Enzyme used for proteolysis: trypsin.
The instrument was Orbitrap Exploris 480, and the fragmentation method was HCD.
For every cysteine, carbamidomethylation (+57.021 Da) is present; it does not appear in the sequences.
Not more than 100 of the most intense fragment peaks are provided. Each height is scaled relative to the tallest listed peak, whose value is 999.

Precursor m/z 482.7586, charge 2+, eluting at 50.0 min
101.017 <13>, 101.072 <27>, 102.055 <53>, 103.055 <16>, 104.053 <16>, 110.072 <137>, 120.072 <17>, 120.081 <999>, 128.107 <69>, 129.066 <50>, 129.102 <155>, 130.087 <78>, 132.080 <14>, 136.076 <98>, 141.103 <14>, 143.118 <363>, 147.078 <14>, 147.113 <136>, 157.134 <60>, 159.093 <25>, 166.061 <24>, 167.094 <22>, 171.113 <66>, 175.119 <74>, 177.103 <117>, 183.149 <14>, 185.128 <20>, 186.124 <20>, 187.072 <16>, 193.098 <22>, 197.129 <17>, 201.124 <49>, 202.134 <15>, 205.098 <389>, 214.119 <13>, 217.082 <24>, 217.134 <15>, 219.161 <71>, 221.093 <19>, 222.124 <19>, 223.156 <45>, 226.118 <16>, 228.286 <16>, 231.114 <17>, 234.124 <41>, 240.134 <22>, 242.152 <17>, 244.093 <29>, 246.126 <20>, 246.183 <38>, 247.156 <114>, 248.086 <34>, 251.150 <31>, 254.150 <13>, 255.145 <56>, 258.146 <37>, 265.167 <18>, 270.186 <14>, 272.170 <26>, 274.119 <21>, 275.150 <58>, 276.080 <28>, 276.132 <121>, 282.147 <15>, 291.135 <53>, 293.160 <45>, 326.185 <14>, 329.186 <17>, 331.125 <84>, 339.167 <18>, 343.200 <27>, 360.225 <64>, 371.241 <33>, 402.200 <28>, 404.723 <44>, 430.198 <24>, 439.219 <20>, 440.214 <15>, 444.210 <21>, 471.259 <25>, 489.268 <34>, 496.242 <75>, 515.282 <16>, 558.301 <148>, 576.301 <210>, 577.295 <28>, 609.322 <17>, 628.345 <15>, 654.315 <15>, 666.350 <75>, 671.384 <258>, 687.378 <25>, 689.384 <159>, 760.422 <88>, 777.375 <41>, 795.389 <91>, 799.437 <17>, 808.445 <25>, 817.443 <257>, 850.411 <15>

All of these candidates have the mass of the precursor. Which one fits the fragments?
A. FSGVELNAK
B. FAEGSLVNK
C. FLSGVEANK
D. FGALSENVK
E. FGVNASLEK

D
Matched b and y ions: 2 for A, 3 for B, 2 for C, 10 for D and 4 for E.

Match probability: 0.99
Assigned peaks: y1 = 147.113 | y2 = 246.183 | y3 = 360.225 | y4 = 489.268 | y5 = 576.301 | y6 = 689.384 | y7 = 760.422 | y8 = 817.443 | b2 = 205.098 | b3 = 276.132 | y1-H2O = 129.102 | y1-NH3 = 130.087 | y3-NH3 = 343.200 | y4-H2O = 471.259 | y8-H2O = 799.437 | a2 = 177.103 | internal GA-CO = 101.072 | internal GA = 129.066 | internal AL-CO = 157.134 | internal AL = 185.128 | internal NV-CO = 186.124 | internal LS = 201.124 | internal NV = 214.119 | internal SE = 217.082 | internal GAL = 242.152 | internal EN = 244.093 | internal GALS = 329.186 | internal SEN = 331.125 | internal SENV = 430.198 | internal LSEN = 444.210 | Imm-E = 102.055 | Imm-F = 120.081